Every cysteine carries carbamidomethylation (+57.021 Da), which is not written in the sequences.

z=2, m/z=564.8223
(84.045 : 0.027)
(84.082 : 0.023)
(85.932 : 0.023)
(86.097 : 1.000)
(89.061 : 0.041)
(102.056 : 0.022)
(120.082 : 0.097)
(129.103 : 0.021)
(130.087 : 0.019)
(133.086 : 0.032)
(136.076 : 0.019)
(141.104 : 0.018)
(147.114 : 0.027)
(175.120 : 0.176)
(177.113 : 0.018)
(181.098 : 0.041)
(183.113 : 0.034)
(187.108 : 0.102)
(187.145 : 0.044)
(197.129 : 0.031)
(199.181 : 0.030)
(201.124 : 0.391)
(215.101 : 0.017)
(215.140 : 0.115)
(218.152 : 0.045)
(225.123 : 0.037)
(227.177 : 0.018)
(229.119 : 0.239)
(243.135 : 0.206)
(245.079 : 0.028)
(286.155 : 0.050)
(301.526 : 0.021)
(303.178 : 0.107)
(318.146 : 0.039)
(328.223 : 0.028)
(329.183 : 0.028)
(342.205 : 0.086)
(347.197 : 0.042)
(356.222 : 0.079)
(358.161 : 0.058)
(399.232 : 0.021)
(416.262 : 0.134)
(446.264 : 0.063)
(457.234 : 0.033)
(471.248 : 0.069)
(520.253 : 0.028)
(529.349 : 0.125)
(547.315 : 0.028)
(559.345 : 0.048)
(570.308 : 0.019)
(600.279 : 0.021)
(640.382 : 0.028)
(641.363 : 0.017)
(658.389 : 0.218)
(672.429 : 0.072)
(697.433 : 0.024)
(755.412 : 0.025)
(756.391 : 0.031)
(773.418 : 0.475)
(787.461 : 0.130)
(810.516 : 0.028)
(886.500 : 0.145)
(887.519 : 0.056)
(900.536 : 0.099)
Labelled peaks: y(1)+ +R 175.12, y(2)+ +Q 303.18, y(3)+ +I 416.26, y(4)+ +L 529.35, y(5)+ +E 658.39, y(6)+ +D 773.42, y(7)+ +L 886.50, b(2)+ +(+27.99)-TI 243.14, b(3)+ +L 356.22, b(4)+ +D 471.25, b(5)+ +E 600.28, y(2)-NH3+ 286.16, y(3)-NH3+ 399.23, y(5)-H2O+ 640.38, y(5)-NH3+ 641.36, y(6)-H2O+ 755.41, y(6)-NH3+ 756.39, b(2)-H2O+ 225.12, a(1)+ 102.06, a(2)+ 215.14, a(3)+ 328.22, IL-CO internal 199.18, LD-CO internal 201.12, IL internal 227.18, LD internal 229.12, DE internal 245.08, ILD internal 342.21, LDE internal 358.16, immonium E-H2O 84.05, immonium L/I 86.10
Candidate sequences:
#1 (+27.99)-TILDELIQR: 0.90
PTMs: formylation on the N-terminus
Formula: C49H85N13O17
Error: +10.1 ppm
Bond coverage: 7 of 8
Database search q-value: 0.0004
Neutral mass: 1127.630 Da
Order not fixed by the main ion series: T1-I2

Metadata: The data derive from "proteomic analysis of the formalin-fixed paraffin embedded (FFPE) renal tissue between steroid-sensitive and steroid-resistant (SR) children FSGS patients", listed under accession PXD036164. The material is from Homo sapiens. Pediatric focal segmental glomerulosclerosis patients were compared by steroid response to find proteins and pathways linked to steroid resistance. Formalin-fixed paraffin-embedded renal biopsies from steroid-sensitive and steroid-resistant patients were profiled by label-free LC-MS/MS proteomics. Peptides were generated by digestion with trypsin. Precursors were fragmented using HCD; instrument: Q Exactive HF.